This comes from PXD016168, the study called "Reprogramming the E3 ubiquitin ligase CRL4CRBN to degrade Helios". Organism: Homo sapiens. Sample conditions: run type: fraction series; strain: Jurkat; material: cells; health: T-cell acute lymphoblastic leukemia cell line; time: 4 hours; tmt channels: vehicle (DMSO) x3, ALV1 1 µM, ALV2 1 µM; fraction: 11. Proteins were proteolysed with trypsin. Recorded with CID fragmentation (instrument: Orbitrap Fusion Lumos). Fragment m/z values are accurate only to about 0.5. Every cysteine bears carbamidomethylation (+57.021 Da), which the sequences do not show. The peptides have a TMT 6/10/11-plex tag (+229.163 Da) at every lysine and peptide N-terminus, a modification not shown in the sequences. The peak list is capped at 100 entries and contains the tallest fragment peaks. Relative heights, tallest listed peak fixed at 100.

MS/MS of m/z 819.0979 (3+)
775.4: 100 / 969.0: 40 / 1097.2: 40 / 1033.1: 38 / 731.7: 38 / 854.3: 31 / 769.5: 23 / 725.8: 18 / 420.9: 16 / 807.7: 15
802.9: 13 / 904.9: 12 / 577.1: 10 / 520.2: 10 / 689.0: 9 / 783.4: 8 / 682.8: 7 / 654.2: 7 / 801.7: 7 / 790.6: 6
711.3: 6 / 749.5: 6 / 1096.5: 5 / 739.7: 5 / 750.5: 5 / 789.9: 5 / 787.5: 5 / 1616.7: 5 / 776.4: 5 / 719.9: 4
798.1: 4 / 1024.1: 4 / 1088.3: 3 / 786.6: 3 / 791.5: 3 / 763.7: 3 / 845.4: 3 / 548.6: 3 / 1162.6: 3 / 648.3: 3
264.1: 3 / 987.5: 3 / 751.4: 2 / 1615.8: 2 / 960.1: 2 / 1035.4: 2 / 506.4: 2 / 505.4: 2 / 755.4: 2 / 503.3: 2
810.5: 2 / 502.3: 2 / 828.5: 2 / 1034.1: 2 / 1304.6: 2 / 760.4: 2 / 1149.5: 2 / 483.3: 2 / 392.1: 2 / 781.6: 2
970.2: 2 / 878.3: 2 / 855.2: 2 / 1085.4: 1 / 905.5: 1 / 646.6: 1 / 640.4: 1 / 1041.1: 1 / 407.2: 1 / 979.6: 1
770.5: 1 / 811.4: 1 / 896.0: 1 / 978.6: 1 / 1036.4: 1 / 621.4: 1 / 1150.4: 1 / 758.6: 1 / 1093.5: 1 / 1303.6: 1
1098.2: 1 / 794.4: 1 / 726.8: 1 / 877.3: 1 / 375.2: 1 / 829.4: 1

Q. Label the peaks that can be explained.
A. y2 = 264.1, b4^2 = 420.9, y4 = 520.2, b7^2 = 548.6, b8^2 = 577.1, y5 = 648.3, b10^2 = 654.2, b13^2 = 739.7, y6 = 749.5, b14^2 = 789.9, b15^2 = 854.3, b16^2 = 904.9, b17^2 = 969.0, y9 = 1035.4, y9 iso1 = 1036.4, b19^2 = 1096.5, y17 = 1615.8

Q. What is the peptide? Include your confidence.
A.
* GPVKPTGGPGGGGTQTQQQMN 0.99

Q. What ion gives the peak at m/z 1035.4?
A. The signal at m/z 1035.4 is annotated y9: the last 9 residues (GTQTQQQMN), charge 1+.

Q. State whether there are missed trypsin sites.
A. None were missed.

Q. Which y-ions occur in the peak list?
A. y2, y4, y5, y6, y9 and y17.

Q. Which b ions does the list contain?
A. b4, b7, b8, b10, b13, b14, b15, b16, b17 and b19.